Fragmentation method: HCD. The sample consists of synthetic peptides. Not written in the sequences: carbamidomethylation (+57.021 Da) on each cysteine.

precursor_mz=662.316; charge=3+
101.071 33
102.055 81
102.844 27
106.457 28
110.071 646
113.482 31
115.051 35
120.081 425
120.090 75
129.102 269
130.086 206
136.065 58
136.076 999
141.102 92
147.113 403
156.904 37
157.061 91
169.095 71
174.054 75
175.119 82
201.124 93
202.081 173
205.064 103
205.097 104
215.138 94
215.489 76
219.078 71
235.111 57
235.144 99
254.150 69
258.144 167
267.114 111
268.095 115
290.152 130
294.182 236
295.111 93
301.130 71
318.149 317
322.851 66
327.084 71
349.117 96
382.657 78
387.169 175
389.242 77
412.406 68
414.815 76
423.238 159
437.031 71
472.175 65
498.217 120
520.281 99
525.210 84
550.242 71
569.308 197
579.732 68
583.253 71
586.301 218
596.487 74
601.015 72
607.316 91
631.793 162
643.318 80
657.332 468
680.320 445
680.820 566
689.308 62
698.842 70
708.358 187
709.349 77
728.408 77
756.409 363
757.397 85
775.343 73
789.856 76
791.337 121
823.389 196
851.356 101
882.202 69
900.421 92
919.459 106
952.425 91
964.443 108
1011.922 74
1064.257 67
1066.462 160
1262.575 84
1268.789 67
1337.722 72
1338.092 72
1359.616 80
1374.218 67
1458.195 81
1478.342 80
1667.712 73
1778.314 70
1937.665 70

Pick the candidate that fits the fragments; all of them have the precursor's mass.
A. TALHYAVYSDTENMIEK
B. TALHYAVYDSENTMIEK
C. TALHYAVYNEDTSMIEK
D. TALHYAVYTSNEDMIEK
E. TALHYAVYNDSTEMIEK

Option C.

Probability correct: 0.99
Fragment ions: 147.11 y(1), 389.24 y(3), 520.28 y(4), 607.32 y(5), 708.36 y(6), 823.39 y(7), 952.43 y(8), 1066.46 y(9), 423.24 b(4), 586.30 b(5), 657.33 b(6), 756.41 b(7), 919.46 b(8), 129.10 y(1)-H2O, 130.09 y(1)-NH3, 258.14 y(2)-H2O, 680.82 b(12)-H2O(2+), 789.86 b(14)-H2O(2+), 728.41 a(7), 219.08 int SM, 301.13 int HY, 102.06 immonium E, 110.07 immonium H, 136.08 immonium Y